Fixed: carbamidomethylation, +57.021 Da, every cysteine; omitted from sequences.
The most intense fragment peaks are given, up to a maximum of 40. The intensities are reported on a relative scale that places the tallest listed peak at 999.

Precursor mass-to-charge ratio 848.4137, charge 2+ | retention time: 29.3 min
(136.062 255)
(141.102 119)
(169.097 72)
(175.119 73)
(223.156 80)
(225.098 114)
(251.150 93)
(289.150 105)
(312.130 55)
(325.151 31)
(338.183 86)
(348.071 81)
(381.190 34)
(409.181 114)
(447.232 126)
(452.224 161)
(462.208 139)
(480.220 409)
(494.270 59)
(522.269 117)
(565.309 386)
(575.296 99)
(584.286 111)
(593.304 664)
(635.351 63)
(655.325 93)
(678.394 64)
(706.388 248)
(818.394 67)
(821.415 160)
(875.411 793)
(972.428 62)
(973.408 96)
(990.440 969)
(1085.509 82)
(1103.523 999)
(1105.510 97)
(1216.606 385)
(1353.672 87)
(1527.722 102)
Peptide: APSSHIIN[Deamidated]GYAHSNAR
Est. probability: 99%
Not ruled out: none
Mods: deamidation on N8
Monoisotopic mass: 1694.8125 Da
Error: +0.2 ppm
Share of listed intensity explained: 92%
Cleavages seen: 11 of 15
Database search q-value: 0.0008
Protein's organism: Helicobacter pylori
Residues whose order the peaks leave open: A1-P2, S13-A15
Assigned peaks:
(136.062 255) (?)
(141.102 119) (a2)
(169.097 72) (b2)
(175.119 73) (y1)
(223.156 80) (int HI-CO)
(225.098 114) (int SH)
(251.150 93) (int HI)
(289.150 105) (?)
(312.130 55) (int SSH)
(325.151 31) (b4-H2O)
(338.183 86) (int SHI)
(348.071 81) (?)
(381.190 34) (?)
(409.181 114) (int PSSH)
(447.232 126) (y4)
(452.224 161) (a5)
(462.208 139) (b5-H2O)
(480.220 409) (b5)
(494.270 59) (?)
(522.269 117) (int PSSHI)
(565.309 386) (a6)
(575.296 99) (b6-H2O)
(584.286 111) (y5)
(593.304 664) (b6)
(635.351 63) (int PSSHII)
(655.325 93) (y6)
(678.394 64) (a7)
(706.388 248) (b7)
(818.394 67) (y7)
(821.415 160) (b8)
(875.411 793) (y8)
(972.428 62) (y9-H2O)
(973.408 96) (y9-NH3)
(990.440 969) (y9)
(1085.509 82) (y10-H2O)
(1103.523 999) (y10)
(1105.510 97) (?)
(1216.606 385) (y11)
(1353.672 87) (y12)
(1527.722 102) (y14)

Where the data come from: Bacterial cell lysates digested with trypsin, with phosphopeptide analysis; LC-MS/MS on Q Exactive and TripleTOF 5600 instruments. Experimental condition: organism: Helicobacter pylori. The digest was prepared with trypsin.